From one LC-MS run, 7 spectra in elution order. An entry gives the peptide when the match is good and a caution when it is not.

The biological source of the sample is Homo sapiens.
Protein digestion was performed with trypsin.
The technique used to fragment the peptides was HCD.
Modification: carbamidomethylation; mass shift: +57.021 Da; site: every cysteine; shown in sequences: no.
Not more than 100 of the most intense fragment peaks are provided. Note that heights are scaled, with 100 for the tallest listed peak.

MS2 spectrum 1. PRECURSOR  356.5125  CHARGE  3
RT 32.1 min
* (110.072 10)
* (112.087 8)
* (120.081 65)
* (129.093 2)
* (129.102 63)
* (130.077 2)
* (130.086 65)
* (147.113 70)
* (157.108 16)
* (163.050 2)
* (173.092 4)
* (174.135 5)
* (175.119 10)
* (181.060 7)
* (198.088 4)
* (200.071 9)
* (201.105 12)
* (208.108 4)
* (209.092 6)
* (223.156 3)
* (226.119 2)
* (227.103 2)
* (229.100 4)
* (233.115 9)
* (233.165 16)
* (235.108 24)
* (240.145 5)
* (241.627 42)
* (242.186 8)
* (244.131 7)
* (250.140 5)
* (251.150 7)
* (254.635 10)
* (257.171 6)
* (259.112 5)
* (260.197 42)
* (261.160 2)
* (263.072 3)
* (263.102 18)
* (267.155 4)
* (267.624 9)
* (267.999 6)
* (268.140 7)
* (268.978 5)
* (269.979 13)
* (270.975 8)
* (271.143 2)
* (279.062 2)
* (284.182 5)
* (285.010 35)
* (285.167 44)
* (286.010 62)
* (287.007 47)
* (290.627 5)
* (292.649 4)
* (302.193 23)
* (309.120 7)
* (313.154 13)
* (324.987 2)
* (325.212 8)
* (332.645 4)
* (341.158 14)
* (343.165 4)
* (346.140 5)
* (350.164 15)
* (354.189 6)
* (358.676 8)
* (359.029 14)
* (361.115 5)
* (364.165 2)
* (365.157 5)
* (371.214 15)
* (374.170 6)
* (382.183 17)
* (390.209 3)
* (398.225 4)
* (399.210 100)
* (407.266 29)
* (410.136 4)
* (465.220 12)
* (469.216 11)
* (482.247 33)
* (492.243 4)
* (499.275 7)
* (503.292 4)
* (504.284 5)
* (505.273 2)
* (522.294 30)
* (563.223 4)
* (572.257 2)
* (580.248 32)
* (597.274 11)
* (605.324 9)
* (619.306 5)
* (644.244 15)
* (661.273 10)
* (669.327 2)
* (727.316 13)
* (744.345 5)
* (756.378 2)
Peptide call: RQNM(ox)DFLK
Certainty: confident
Calculated mass: 1066.5230 Da
Precursor error: -6.8 ppm
Source protein: HAUS augmin-like complex subunit 1 (HAUS1, Q96CS2)
What each peak is: 112.09 -> Imm-R-NH3; 120.08 -> Imm-F; 129.10 -> y1-H2O; 130.09 -> y1-NH3; 147.11 -> y1; 242.19 -> y2-H2O; 257.17 -> a2; 260.20 -> y2; 267.16 -> b2-H2O; 268.14 -> b2-NH3; 285.17 -> b2; 371.21 -> a3; 382.18 -> b3-NH3; 399.21 -> b3; 407.27 -> y3; 410.14 -> int(M(ox)DF); 482.25 -> b4-CH4SO; 504.28 -> y4-H2O; 522.29 -> y4; 597.27 -> b5-CH4SO; 644.24 -> b5-NH3; 661.27 -> b5; 669.33 -> y5; 744.35 -> b6-CH4SO

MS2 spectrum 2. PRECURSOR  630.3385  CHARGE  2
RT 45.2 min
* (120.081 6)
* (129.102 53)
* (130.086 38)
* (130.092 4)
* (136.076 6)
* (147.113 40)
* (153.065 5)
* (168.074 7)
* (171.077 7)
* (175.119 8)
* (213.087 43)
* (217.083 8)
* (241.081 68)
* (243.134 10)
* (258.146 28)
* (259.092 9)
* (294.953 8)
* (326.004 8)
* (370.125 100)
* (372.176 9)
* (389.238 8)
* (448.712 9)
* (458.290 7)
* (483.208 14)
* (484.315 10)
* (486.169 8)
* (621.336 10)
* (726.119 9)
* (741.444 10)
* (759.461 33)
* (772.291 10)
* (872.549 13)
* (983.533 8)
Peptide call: (ac)-SEEIKIELEK
Certainty: confident
Calculated mass: 1258.6656 Da
Precursor error: -2.5 ppm
Source protein: HAUS augmin-like complex subunit 1 (HAUS1, Q96CS2)
What each peak is: 129.10 -> y1-H2O; 130.09 -> y1-NH3; 147.11 -> y1; 241.08 -> b2-H2O; 243.13 -> int(EI); 258.15 -> y2-H2O; 259.09 -> b2; 370.13 -> b3-H2O; 372.18 -> int(EEI); 389.24 -> y3; 483.21 -> b4-H2O; 484.32 -> int(EIKI); 621.34 -> precursor-H2O^2+; 741.44 -> y6-H2O; 759.46 -> y6; 872.55 -> y7

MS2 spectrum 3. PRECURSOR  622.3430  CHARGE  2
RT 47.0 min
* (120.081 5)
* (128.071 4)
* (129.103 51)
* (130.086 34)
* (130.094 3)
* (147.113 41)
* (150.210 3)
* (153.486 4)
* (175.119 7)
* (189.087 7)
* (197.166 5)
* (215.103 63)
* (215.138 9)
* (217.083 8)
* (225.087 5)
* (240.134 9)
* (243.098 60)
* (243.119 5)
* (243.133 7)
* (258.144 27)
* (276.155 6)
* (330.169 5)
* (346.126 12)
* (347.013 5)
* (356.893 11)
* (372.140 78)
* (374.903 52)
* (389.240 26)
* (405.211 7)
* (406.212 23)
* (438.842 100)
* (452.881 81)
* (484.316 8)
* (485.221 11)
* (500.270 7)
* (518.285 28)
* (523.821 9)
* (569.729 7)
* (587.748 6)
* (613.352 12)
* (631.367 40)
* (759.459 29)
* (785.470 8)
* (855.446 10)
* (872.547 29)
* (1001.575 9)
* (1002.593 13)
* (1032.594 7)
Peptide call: (ac)-AEELKLLEEK
Certainty: possible
Not ruled out: (ac)-AEELKLELEK - possible
What each peak is, taking the likeliest candidate: 129.10 -> y1-H2O; 130.09 -> y1-NH3; 147.11 -> y1; 215.10 -> a2; 215.14 -> int(EL-CO); 225.09 -> b2-H2O; 243.10 -> b2; 243.13 -> int(EL); 258.14 -> y2-H2O; 276.16 -> y2; 372.14 -> b3; 484.32 -> int(ELKL); 485.22 -> b4; 500.27 -> y4-H2O; 518.29 -> y4; 613.35 -> y5-H2O; 631.37 -> y5; 759.46 -> y6; 872.55 -> y7; 1001.58 -> y8

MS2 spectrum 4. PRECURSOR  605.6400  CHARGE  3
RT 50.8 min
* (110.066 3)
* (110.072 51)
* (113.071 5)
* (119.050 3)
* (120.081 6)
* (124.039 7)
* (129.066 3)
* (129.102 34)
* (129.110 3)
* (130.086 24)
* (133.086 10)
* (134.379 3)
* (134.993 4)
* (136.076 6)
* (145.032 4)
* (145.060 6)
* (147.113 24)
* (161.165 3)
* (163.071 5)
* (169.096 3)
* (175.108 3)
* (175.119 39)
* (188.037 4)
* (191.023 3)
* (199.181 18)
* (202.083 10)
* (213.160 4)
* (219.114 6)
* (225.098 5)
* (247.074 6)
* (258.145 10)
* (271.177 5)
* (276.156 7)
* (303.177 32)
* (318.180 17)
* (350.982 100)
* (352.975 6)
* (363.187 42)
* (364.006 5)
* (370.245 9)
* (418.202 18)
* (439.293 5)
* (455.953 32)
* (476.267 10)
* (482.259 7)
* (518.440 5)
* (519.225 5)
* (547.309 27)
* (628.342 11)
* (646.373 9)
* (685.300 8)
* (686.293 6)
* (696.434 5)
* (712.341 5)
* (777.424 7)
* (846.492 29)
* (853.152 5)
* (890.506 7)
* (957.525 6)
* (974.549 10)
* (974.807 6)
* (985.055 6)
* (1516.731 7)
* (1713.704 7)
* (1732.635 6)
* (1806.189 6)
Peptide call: (ac)-GMDASLSHQSLVALSEK
Certainty: probable
Calculated mass: 1813.8880 Da
Precursor error: +5.6 ppm
Source protein: HAUS augmin-like complex subunit 1 (HAUS1, Q96CS2)
What each peak is: 110.07 -> Imm-H; 129.10 -> y1-H2O; 130.09 -> y1-NH3; 147.11 -> y1; 258.15 -> y2-H2O; 276.16 -> y2; 363.19 -> y3; 476.27 -> y4; 547.31 -> y5; 646.37 -> y6; 846.49 -> y8; 957.53 -> y9-NH3; 974.55 -> y9

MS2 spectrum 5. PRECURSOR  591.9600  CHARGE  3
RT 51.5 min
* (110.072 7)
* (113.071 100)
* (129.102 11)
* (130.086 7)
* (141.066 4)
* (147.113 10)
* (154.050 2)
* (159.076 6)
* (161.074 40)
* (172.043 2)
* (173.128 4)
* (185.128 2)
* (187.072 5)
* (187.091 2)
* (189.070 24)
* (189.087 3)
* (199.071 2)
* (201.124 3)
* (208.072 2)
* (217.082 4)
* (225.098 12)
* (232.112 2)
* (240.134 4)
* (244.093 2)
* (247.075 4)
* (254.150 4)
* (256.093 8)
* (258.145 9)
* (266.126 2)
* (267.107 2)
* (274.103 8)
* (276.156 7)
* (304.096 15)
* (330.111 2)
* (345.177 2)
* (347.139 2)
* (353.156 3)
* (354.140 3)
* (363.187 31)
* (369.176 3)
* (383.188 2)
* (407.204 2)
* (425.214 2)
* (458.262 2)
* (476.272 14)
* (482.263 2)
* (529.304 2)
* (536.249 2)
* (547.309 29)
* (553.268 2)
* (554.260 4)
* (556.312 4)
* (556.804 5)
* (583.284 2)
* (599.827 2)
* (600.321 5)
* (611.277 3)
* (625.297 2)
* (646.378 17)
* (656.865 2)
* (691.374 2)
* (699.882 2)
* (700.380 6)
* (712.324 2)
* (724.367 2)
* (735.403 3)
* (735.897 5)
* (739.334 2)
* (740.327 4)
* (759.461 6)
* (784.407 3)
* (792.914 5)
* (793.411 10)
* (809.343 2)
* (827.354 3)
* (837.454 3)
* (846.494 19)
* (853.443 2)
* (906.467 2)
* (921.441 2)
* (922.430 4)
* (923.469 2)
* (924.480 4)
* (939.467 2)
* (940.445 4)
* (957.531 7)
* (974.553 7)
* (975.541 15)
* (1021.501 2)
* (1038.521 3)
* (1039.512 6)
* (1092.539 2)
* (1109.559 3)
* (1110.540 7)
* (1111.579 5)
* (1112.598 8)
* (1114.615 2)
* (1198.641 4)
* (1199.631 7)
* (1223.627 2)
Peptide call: GMDASLSHQ(deam)SLVALSEK
Certainty: confident
Calculated mass: 1772.8615 Da
Precursor error: -1.9 ppm
Source protein: HAUS augmin-like complex subunit 1 (HAUS1, Q96CS2)
What each peak is: 110.07 -> Imm-H; 129.10 -> y1-H2O; 130.09 -> y1-NH3; 141.07 -> int(AS-H2O); 147.11 -> y1; 159.08 -> int(AS); 161.07 -> a2; 173.13 -> int(SL-CO); 185.13 -> int(AL); 187.07 -> int(DA); 189.07 -> b2; 189.09 -> int(Q(deam)S-CO); 199.07 -> int(Q(deam)S-H2O); 201.12 -> int(SL); 217.08 -> int(Q(deam)S); 225.10 -> int(SH); 247.08 -> int(MD); 256.09 -> int(DAS-H2O); 258.15 -> y2-H2O; 267.11 -> int(HQ(deam)); 274.10 -> int(DAS); 276.16 -> y2; 304.10 -> b3; 345.18 -> y3-H2O; 354.14 -> int(SHQ(deam)); 363.19 -> y3; 425.21 -> int(SLSH); 458.26 -> y4-H2O; 476.27 -> y4; 529.30 -> y5-H2O; 547.31 -> y5; 556.80 -> y10^2+; 600.32 -> y11^2+; 646.38 -> y6; 656.87 -> y12^2+; 691.37 -> y13-H2O^2+; 700.38 -> y13^2+; 735.90 -> y14^2+; 759.46 -> y7; 784.41 -> y15-H2O^2+; 793.41 -> y15^2+; 846.49 -> y8; 957.53 -> y9-H2O; 975.54 -> y9; 1112.60 -> y10; 1199.63 -> y11

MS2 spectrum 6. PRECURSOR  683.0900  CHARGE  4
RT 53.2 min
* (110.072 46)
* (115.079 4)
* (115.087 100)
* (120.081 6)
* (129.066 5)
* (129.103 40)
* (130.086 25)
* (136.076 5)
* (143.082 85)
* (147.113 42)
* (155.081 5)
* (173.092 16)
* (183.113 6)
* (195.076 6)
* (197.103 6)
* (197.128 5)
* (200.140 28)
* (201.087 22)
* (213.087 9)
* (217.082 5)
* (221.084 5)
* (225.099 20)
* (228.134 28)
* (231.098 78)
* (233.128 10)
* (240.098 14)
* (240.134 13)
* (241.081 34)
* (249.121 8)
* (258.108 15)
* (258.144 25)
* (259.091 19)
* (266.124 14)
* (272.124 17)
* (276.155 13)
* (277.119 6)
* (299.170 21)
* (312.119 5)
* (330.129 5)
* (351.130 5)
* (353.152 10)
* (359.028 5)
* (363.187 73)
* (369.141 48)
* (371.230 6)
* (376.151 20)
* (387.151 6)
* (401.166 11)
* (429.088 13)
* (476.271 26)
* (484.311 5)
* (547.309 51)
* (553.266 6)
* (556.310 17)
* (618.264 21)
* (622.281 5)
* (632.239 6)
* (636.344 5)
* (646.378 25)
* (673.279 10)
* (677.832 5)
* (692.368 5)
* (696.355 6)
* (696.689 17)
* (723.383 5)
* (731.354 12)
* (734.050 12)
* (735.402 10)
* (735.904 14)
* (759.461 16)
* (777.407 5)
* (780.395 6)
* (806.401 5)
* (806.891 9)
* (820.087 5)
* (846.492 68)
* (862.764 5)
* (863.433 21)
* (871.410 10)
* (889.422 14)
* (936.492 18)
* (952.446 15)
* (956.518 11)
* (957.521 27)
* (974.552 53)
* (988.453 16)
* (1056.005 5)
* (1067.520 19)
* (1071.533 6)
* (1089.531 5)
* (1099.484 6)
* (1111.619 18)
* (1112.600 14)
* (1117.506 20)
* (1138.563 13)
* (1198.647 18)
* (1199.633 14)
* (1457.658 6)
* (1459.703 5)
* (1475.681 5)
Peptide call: AAEEQ(deam)LSARGMDASLSHQSLVALSEK
Certainty: likely
Not ruled out: AAEEQLSARGMDASLSHQSLVALSEK via the M+1 peak - unlikely
Source protein: HAUS augmin-like complex subunit 1 (HAUS1, Q96CS2)
What each peak is, taking the likeliest candidate: 110.07 -> Imm-H; 115.09 -> a2; 129.10 -> y1-H2O; 130.09 -> y1-NH3; 143.08 -> b2; 147.11 -> y1; 173.09 -> y3-H2O^2+; 197.10 -> int(SH-CO); 201.09 -> int(AE); 217.08 -> int(SE); 225.10 -> int(SH); 231.10 -> int(EE-CO); 241.08 -> int(EE-H2O); 258.14 -> y2-H2O; 259.09 -> int(EE); 266.12 -> int(HQ); 272.12 -> b3; 276.16 -> y2; 312.12 -> int(AEE-H2O); 330.13 -> int(AEE); 363.19 -> y3; 371.23 -> y7-H2O^2+; 401.17 -> b4; 476.27 -> y4; 547.31 -> y5; 556.31 -> y10^2+; 646.38 -> y6; 696.36 -> y20^3+; 734.05 -> y21^3+; 735.40 -> y14^2+; 735.90 -> y14^2+ isotope; 759.46 -> y7; 820.09 -> y23^3+; 846.49 -> y8; 957.52 -> y9-NH3; 974.55 -> y9; 1111.62 -> y10; 1198.65 -> y11

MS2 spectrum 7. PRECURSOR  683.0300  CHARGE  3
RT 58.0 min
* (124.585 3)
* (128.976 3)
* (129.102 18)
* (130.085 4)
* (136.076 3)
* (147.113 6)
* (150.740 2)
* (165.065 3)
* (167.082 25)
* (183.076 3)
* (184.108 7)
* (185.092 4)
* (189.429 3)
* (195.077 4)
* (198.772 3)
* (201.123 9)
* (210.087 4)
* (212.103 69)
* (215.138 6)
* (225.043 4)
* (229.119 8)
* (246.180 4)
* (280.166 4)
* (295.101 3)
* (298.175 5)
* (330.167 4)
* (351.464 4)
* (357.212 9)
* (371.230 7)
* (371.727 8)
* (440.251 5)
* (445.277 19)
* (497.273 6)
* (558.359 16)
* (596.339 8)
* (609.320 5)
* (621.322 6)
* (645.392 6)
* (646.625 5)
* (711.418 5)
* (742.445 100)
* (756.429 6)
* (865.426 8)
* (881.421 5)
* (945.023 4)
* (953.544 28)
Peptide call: KLESYLDLMPNPSLAQVK via the M+1 peak
Certainty: possible
Not ruled out: KLESYLDLMPN(deam)PSLAQVK - unlikely
Source protein: HAUS augmin-like complex subunit 1 (HAUS1, Q96CS2)
What each peak is, taking the likeliest candidate: 129.10 -> y1-H2O; 130.09 -> y1-NH3; 136.08 -> Imm-Y; 147.11 -> y1; 167.08 -> int(PS-H2O); 184.11 -> int(PN-CO); 185.09 -> int(PS); 201.12 -> int(SL); 212.10 -> int(PN); 229.12 -> int(LD); 246.18 -> y2; 280.17 -> int(PSL-H2O); 298.18 -> int(PSL); 330.17 -> int(LES); 357.21 -> y3-NH3; 371.23 -> b3; 371.73 -> y7^2+; 440.25 -> b4-H2O; 445.28 -> y4; 497.27 -> int(PSLAQ); 558.36 -> y5; 596.34 -> int(PSLAQV); 621.32 -> b5; 645.39 -> y6; 742.45 -> y7; 953.54 -> y9